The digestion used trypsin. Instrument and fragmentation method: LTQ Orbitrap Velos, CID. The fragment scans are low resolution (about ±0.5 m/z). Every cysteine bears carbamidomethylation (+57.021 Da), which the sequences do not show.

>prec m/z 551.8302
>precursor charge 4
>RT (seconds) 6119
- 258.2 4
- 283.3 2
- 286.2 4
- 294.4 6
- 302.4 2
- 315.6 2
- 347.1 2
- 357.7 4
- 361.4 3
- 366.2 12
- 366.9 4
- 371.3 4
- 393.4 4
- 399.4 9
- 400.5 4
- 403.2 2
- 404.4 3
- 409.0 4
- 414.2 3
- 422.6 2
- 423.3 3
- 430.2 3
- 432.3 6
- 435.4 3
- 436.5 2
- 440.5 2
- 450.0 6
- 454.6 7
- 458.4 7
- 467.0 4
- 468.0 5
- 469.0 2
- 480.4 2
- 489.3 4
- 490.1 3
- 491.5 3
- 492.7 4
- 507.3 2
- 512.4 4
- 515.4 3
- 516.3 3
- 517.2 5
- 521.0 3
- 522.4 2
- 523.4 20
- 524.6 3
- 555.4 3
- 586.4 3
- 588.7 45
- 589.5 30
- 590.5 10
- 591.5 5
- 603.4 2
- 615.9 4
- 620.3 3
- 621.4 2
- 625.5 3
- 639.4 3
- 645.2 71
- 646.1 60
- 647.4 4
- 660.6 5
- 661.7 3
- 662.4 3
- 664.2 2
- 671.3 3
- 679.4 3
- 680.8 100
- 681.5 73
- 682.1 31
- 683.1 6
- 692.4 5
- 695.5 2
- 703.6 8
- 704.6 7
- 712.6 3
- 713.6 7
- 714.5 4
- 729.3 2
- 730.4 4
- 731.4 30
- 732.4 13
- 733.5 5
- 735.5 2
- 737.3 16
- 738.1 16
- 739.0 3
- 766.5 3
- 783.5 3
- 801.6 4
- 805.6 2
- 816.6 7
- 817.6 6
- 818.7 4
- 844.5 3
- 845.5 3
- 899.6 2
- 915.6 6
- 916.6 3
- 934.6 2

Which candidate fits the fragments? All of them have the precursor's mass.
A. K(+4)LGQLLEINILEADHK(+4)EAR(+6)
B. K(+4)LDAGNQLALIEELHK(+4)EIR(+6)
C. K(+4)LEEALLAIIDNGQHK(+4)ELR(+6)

It's B: K(+4)LDAGNQLALIEELHK(+4)EIR(+6). b and y ions matched in the spectrum: 7 for A, 29 for B and 10 for C.

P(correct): 99%
Labelled peaks:
366.2	b_7++
423.3	y_3
432.3	b_4
489.3	b_5
555.4	y_4
588.7	y_9++
603.4	b_6
645.2	y_10++
680.8	y_11++
731.4	b_7
732.4	b_7 isotope
737.3	y_12++
805.6	y_6
844.5	b_8
915.6	b_9
934.6	y_7